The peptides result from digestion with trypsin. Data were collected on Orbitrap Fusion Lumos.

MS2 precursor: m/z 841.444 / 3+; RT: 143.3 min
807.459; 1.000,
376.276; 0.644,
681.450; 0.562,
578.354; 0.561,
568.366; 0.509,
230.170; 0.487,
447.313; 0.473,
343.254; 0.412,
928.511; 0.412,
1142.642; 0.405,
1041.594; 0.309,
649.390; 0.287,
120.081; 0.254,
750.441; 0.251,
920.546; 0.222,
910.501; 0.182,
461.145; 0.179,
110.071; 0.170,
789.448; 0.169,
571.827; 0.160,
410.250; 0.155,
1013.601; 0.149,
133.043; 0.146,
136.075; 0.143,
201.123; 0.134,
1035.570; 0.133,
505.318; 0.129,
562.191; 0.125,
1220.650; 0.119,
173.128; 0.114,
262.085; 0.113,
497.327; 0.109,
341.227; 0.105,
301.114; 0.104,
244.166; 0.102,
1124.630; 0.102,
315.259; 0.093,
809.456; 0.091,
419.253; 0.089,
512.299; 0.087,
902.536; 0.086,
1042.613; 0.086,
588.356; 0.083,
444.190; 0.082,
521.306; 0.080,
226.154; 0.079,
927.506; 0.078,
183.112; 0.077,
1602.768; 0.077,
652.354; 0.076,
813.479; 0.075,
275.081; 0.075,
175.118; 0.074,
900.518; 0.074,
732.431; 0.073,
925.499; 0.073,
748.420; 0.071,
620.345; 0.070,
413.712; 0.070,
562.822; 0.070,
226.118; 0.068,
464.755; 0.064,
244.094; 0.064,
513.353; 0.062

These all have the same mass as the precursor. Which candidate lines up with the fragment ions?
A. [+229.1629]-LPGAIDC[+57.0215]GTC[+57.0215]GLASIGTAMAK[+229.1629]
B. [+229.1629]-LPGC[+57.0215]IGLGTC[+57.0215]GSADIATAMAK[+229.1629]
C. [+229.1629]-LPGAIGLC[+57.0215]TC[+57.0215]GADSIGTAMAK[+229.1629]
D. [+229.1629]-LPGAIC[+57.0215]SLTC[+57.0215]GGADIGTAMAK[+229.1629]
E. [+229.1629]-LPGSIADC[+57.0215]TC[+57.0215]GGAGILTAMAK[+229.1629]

Answer D: [+229.1629]-LPGAIC[+57.0215]SLTC[+57.0215]GGADIGTAMAK[+229.1629]. Matched b and y ions by option: 12 for A, 7 for B, 12 for C, 17 for D and 7 for E.

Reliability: 99%
Assignments:
807.459 y6
376.276 y1
681.450 b5
578.354 y3
568.366 b4
230.170 whole tag
447.313 y2
343.254 b1
928.511 b7
1142.642 b9
1041.594 b8
649.390 y4
750.441 y5
920.546 y7
910.501 b7-H2O
789.448 y6-H2O
1013.601 a8
133.043 imm C(cam)
201.123 internal-SL
1035.570 y8
1220.650 y11
173.128 internal-SL-CO
262.085 internal-TC[+57.0215]
497.327 b3
301.114 internal-GGAD
1124.630 b9-H2O
315.259 a1
902.536 y7-H2O
183.112 internal-SL-H2O
1602.768 b14
275.081 internal-C[+57.0215]GG
900.518 a7
732.431 y5-H2O
226.118 internal-PGA
244.094 internal-GAD